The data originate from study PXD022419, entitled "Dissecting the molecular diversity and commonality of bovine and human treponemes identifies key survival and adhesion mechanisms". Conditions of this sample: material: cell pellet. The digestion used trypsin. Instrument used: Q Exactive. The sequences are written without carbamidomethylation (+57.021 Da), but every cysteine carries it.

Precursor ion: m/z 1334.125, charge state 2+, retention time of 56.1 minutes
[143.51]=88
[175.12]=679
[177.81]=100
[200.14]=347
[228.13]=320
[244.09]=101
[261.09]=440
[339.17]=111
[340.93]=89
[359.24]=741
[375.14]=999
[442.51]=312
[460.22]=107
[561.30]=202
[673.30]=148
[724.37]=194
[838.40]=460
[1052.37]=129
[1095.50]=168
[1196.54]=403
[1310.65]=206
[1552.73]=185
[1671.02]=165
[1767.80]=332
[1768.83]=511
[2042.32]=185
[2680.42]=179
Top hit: MENINANINTNEITQENYSDALR, 99%
PTMs: none; Monoisotopic mass: 2666.2242 Da; Explained intensity: 72%; Cleavages seen: 12 of 22; Source protein: CheR methyltransferase, SAM binding domain protein (cheR, A0A0B7GXL6); Location: 1-23
Annotated peaks: {"375.14": "b3", "359.24": "y3", "175.12": "y1", "838.40": "y7", "261.09": "b2", "1196.54": "y10", "200.14": "int NI-CO", "1767.80": "y15", "228.13": "int NI", "561.30": "y5", "724.37": "y6", "1552.73": "y13", "1095.50": "y9", "673.30": "b6", "244.09": "int EN"}